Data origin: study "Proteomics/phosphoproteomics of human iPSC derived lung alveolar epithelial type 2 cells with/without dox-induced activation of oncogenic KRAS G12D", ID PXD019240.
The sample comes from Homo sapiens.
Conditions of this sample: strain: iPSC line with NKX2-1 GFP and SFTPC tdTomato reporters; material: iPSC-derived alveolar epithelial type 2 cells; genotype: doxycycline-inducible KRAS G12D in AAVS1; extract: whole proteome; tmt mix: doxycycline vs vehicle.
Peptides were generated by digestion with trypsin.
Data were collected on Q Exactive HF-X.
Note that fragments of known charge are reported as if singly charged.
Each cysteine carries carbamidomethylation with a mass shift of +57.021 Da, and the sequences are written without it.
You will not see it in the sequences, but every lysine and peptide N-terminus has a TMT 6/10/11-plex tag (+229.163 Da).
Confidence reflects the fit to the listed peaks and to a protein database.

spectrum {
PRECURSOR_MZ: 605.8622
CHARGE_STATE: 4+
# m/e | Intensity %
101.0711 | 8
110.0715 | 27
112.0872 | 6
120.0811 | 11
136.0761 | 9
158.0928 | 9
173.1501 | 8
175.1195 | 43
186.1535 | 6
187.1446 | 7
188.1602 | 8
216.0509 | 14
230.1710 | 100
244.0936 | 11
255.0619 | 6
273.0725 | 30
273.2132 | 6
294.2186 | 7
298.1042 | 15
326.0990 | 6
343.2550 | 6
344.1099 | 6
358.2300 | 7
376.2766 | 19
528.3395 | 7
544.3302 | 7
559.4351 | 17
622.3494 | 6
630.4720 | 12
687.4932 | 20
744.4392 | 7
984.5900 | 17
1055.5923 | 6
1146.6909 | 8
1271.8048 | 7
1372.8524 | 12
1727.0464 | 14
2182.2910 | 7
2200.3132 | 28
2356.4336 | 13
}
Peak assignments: 175.1195 = y_1; 744.4392 = y_6; 1271.8048 = y_9; 1372.8524 = y_10; 294.2186 = b_1²⁺; 158.0928 = y_1-NH3; 984.5900 = b_5-CH4SO; 1727.0464 = b_10-CH4SO; 559.4351 = a_1; 687.4932 = a_2; 101.0711 = Q immonium; 112.0872 = R-NH3 immonium; 230.1710 = cleaved tag
What it could be:
1. KQM(ox)ADTGKLNTLLQR [90%]
Molecular formula: C96[13C]12H189N26[15N]3O30S
Theoretical neutral mass: 2419.4189 Da
Precursor mass error: +0.3 ppm
Precursor neutral mass: 2419.420 Da
Order not fixed by the main ion series: Q2-D5, G7-L9, N10-Q14